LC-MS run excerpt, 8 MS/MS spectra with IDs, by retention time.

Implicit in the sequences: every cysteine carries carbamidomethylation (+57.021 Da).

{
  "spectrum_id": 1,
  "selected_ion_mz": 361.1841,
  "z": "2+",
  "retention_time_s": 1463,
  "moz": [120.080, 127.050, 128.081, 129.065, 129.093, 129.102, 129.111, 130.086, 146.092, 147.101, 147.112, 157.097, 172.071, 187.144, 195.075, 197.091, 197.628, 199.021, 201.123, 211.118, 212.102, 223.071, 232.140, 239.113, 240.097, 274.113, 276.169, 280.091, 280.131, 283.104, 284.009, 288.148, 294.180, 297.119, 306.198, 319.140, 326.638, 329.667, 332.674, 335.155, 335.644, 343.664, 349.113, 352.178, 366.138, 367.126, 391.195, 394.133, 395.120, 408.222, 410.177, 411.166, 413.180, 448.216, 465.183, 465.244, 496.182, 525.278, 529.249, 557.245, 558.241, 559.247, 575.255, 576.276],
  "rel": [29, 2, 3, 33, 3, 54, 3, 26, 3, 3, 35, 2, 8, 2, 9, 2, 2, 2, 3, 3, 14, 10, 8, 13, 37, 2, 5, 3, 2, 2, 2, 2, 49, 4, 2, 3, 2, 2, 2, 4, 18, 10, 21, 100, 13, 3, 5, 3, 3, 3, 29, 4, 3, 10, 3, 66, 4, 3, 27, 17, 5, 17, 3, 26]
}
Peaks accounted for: y1 +K at 147.11, y2 +F at 294.18, y3 +N at 408.22, y4 +G at 465.24, b5 at 575.26, y1-H2O at 129.10, y1-NH3 at 130.09, y2-H2O at 276.17, y3-NH3 at 391.20, y4-NH3 at 448.22, y5-NH3 at 576.28, b2-H2O at 239.11, b2-NH3 at 240.10, b3-NH3 at 297.12, b4-H2O at 410.18, b5-H2O at 557.25, precursor-H2O^2 at 352.18, internal-GN at 172.07, internal-GNF at 319.14, Imm-F at 120.08
Call: QQGNFK (95%)
PTMs: none
Matched intensity: 66%
Cleavages seen: 4 of 5
Precursor neutral mass: 720.354 Da

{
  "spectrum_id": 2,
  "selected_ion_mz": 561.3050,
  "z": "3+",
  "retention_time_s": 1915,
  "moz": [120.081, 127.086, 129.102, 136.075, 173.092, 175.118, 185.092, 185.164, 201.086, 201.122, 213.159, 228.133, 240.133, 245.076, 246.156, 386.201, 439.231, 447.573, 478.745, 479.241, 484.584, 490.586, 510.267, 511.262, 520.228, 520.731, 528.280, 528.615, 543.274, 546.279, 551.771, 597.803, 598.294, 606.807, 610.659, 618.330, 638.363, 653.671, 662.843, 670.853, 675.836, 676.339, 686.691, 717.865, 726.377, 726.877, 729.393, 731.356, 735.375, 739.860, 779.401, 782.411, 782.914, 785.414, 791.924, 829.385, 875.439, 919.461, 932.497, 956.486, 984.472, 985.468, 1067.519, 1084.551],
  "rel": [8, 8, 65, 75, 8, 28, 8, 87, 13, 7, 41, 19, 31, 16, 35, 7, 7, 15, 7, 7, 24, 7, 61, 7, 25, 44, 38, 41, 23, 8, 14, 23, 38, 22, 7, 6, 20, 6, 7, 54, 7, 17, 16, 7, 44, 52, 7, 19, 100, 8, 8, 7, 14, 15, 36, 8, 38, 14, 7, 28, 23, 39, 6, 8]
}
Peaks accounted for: y1 +R at 175.12, y3 +TY at 439.23, y4 +A at 510.27, y5 +K at 638.36, y8 +GNF at 956.49, y8^2 at 478.75, y9 +Q at 1084.55, y10^2 +Q at 606.81, y11^2 +K at 670.85, y11^3 at 447.57, y12^2 +E at 735.38, y12^3 at 490.59, y13^2 +L at 791.92, y13^3 at 528.28, b2 +VL at 213.16, y9-NH3 at 1067.52, y10-H2O^2 at 597.80, y10-NH3^2 at 598.29, y12-H2O^2 at 726.38, y12-NH3^2 at 726.88, y13-H2O^2 at 782.91, a2 at 185.16, internal-AT at 173.09, internal-EKQ at 386.20, Imm-F at 120.08, Imm-Y at 136.08, y13^3 iso1 at 528.62
Call: VLEKQQGNFKATYR (99%)
PTMs: none
Matched intensity: 59%
Cleavages seen: 10 of 13
Precursor neutral mass: 1680.893 Da

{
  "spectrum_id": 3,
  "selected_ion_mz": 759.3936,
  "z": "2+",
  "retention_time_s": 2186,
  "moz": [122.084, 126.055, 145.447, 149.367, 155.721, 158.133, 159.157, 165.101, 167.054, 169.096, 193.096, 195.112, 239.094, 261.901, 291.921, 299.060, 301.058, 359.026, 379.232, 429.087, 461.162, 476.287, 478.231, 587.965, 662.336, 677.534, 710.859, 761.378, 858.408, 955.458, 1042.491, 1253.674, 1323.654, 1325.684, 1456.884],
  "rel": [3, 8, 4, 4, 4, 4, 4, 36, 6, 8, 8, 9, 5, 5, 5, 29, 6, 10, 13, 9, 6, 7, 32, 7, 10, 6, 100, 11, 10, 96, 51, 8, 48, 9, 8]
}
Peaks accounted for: y10 at 858.41, y11 +P at 955.46, y11^2 at 478.23, y12 +S at 1042.49, y15 +PAL at 1323.65, y15^2 at 662.34, y16^2 +P at 710.86, b2 +PP at 195.11, b5 +PAL at 476.29, internal-PA at 169.10, internal-PPAL at 379.23
Call: PPPALSPPGSGPGSGSR (90%)
PTMs: none
Matched intensity: 65%
Cleavages seen: 5 of 16
Precursor neutral mass: 1516.773 Da

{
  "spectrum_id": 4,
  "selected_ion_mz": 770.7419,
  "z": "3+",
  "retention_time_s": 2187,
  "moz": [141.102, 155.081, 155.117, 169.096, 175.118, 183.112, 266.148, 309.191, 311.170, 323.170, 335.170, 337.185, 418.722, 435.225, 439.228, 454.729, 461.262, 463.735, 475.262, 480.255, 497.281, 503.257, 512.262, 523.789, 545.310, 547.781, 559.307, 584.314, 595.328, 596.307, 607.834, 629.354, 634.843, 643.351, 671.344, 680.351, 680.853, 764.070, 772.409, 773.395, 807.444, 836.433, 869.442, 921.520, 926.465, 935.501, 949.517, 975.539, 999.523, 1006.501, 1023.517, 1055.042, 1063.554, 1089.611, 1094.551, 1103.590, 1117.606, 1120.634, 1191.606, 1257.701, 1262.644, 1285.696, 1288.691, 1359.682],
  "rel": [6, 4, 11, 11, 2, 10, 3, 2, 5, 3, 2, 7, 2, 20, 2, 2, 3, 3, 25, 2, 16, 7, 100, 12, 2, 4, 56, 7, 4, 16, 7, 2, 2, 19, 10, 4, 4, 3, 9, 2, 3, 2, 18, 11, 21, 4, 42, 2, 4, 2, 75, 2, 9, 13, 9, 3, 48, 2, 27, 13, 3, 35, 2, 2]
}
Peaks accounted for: y1 +R at 175.12, y5 at 497.28, y6 +S at 584.31, y7 +S at 671.34, y9 +PT at 869.44, y9^2 at 435.23, y10 +G at 926.47, y10^2 at 463.74, y11 +P at 1023.52, y11^2 at 512.26, y12 +A at 1094.55, y12^2 at 547.78, y13 +P at 1191.61, y13^2 at 596.31, y14 +A at 1262.64, y15^2 +P at 680.35, y20^2 at 935.50, y22^2 +GA at 999.52, y23^2 +Q at 1063.55, y5-NH3 at 480.26, y10-H2O^2 at 454.73, y11-NH3 at 1006.50, y11-H2O^2 at 503.26, y23-NH3^2 at 1055.04, internal-PA-CO at 141.10, internal-PG at 155.08, internal-PA at 169.10, internal-PAP at 266.15, internal-PAPG at 323.17, internal-PAPA at 337.19, y15^2 iso1 at 680.85
Call: [Acetyl]-AAQGARPSGLPAPAPGPTSSPGPAR (90%)
PTMs: acetylation on the N-terminus
Matched intensity: 53%
Cleavages seen: 14 of 24
Precursor neutral mass: 2309.204 Da

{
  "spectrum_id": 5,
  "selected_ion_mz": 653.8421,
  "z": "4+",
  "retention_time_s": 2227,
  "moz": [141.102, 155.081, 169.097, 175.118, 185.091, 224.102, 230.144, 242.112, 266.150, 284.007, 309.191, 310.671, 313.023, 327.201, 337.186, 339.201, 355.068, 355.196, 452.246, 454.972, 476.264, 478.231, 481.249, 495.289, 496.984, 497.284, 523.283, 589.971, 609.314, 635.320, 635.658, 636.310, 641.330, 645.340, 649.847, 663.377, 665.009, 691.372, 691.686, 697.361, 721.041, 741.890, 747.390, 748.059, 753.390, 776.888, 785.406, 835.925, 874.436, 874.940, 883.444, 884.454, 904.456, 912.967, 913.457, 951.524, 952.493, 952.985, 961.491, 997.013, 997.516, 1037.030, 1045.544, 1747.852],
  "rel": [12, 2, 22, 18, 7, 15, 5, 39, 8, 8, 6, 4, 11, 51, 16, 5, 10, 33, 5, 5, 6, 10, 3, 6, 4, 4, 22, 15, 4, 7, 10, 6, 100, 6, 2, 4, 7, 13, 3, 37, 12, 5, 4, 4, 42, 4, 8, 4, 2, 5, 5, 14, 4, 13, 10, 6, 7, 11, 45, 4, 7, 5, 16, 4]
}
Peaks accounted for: y1 +R at 175.12, y3^2 +QR at 230.14, y11^2 at 649.85, y13^2 +SP at 741.89, y14^2 +S at 785.41, y15^2 +T at 835.93, y16^2 +P at 884.45, y16^3 at 589.97, y17^2 +G at 912.97, y18^2 +P at 961.49, y18^3 at 641.33, y19^2 +A at 997.01, y19^3 at 665.01, y20^2 +P at 1045.54, y20^3 at 697.36, y21^3 +A at 721.04, y22^3 +P at 753.39, b2 +PS at 185.09, b3 +G at 242.11, b4 +L at 355.20, b5 +P at 452.25, b6 +A at 523.28, b8 +PA at 691.37, y14-NH3^2 at 776.89, y17-NH3^2 at 904.46, y18-H2O^2 at 952.49, y18-NH3^2 at 952.99, y20-NH3^2 at 1037.03, b3-H2O at 224.10, b4-H2O at 337.19, a4 at 327.20, a6 at 495.29, a8 at 663.38, internal-PA-CO at 141.10, internal-PG at 155.08, internal-PA at 169.10, internal-PAP at 266.15, internal-GLPA at 339.20, y19^2 iso1 at 997.52
Call: PSGLPAPAPGPTSSPGPARLSEEQRR (99%)
PTMs: none
Matched intensity: 81%
Cleavages seen: 15 of 25
Precursor neutral mass: 2611.339 Da

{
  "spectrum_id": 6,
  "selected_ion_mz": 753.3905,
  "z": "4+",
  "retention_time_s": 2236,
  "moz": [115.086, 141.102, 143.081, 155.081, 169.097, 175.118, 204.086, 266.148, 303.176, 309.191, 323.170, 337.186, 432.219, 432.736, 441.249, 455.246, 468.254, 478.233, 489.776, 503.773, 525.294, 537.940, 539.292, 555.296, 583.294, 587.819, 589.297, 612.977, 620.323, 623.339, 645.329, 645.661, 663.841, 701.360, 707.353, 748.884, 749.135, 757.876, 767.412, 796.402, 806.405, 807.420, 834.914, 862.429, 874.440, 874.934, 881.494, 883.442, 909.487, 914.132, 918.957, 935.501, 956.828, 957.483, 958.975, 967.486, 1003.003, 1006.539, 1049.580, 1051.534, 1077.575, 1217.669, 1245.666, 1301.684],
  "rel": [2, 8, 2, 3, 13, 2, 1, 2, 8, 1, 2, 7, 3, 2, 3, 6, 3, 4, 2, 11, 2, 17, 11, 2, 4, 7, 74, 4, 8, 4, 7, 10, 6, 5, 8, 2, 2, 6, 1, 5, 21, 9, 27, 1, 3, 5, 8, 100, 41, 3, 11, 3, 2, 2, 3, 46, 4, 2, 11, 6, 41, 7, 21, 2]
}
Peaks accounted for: y1 +R at 175.12, y2 +Q at 303.18, y3 +E at 432.22, y11^2 at 620.32, y12^2 +S at 663.84, y13^2 +S at 707.35, y14^2 +T at 757.88, y15^2 +P at 806.41, y15^3 at 537.94, y16^2 +G at 834.91, y17^2 +P at 883.44, y17^3 at 589.30, y18^2 +A at 918.96, y18^3 at 612.98, y19^2 +P at 967.49, y19^3 at 645.33, y20^2 +A at 1003.00, y21^2 +P at 1051.53, y21^3 at 701.36, y28^3 at 914.13, y29^3 +Q at 956.83, b2 +AA at 143.08, b6 at 555.30, b9 +PSG at 796.40, b10 +L at 909.49, b10^2 at 455.25, b11 +P at 1006.54, b11^2 at 503.77, b12 +A at 1077.58, b12^2 at 539.29, b13^2 +P at 587.82, b14 +A at 1245.67, b14^2 at 623.34, y17-H2O^2 at 874.44, y17-NH3^2 at 874.93, y19-NH3^2 at 958.98, a2 at 115.09, a10 at 881.49, a12 at 1049.58, a14 at 1217.67, precursor-H2O^4 at 748.88, precursor-NH3^4 at 749.14, internal-PA-CO at 141.10, internal-PG at 155.08, internal-PA at 169.10, internal-PAP at 266.15, internal-PAPG at 323.17, internal-PAPA at 337.19, y19^3 iso1 at 645.66
Call: AAQGARPSGLPAPAPGPTSSPGPARLSEEQR (99%)
PTMs: none
Matched intensity: 94%
Cleavages seen: 18 of 30
Precursor neutral mass: 3009.533 Da

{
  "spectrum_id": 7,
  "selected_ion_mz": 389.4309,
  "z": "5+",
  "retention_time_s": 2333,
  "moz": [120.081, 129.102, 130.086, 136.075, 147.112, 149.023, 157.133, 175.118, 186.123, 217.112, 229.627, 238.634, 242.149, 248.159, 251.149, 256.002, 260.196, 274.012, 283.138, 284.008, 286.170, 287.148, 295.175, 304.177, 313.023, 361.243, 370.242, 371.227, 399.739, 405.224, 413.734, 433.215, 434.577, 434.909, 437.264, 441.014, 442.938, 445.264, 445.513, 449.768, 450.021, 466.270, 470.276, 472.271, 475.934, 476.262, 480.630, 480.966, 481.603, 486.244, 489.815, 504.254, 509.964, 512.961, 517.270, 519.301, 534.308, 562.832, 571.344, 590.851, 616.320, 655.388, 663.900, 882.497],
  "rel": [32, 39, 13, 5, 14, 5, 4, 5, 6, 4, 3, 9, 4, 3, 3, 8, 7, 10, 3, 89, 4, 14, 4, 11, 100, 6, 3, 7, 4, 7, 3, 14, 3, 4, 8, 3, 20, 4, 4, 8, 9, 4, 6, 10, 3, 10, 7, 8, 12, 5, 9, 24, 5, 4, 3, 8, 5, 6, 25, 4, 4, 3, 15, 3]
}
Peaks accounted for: y1 +K at 147.11, y2 +L at 260.20, y8^2 at 489.82, y9^2 +Y at 571.34, y11^2 +GK at 663.90, y11^3 at 442.94, y12^3 +I at 480.63, b2 +FR at 304.18, b3 +E at 433.22, b3^2 at 217.11, b4 +A at 504.25, b12^3 at 481.60, b13^3 +L at 519.30, y1-H2O at 129.10, y1-NH3 at 130.09, y3-H2O at 370.24, y3-NH3 at 371.23, y9-NH3^2 at 562.83, y11-NH3^2 at 655.39, b2-NH3 at 287.15, b4-H2O at 486.24, a3 at 405.22, a4 at 476.26, internal-AIG at 242.15, Imm-F at 120.08, Imm-Y at 136.08, y12^3 iso1 at 480.97
Call: FREAIGKYHRALLQLK (99%)
PTMs: none
Matched intensity: 47%
Cleavages seen: 10 of 15
Precursor neutral mass: 1942.118 Da

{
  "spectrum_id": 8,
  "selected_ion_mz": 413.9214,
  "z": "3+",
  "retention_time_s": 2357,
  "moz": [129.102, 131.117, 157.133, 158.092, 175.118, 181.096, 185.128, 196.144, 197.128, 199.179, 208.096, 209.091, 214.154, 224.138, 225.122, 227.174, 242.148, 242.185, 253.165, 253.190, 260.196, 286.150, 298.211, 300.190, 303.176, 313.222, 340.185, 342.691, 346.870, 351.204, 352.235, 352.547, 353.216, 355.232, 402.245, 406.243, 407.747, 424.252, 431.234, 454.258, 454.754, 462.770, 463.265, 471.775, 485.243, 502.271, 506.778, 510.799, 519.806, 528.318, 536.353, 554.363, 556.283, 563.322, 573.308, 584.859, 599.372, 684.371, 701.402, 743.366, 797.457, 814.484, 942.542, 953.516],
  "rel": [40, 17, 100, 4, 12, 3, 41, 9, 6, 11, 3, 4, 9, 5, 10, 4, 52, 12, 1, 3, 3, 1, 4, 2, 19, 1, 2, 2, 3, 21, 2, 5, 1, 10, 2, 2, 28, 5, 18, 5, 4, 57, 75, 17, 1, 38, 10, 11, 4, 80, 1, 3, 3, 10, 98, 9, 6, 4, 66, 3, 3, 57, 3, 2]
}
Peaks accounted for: y1 +R at 175.12, y3 +GA at 303.18, y4 +Q at 431.23, y5 +A at 502.27, y6 +A at 573.31, y7 +K at 701.40, y7^2 at 351.20, y8 +L at 814.48, y8^2 at 407.75, y9 +Q at 942.54, y9^2 at 471.78, y10^2 +L at 528.32, y10^3 at 352.55, y11^2 +L at 584.86, b2 +AL at 185.13, b3 +L at 298.21, y1-NH3 at 158.09, y3-NH3 at 286.15, y5-NH3 at 485.24, y6-NH3 at 556.28, y7-NH3 at 684.37, y7-NH3^2 at 342.69, y8-NH3 at 797.46, y9-NH3^2 at 463.27, y10-NH3^2 at 519.81, a2 at 157.13, internal-LL-CO at 199.18, internal-LQ-CO at 214.15, internal-LL at 227.17, internal-LQ at 242.15, internal-LK at 242.19, internal-LKA at 313.22, internal-LLQ at 355.23
Call: ALLQLKAAQGAR (99%)
PTMs: none
Matched intensity: 77%
Cleavages seen: 10 of 11
Precursor neutral mass: 1238.742 Da

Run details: The analysed material came from Homo sapiens. Protein digestion was performed with trypsin. Fragmentation was carried out by HCD.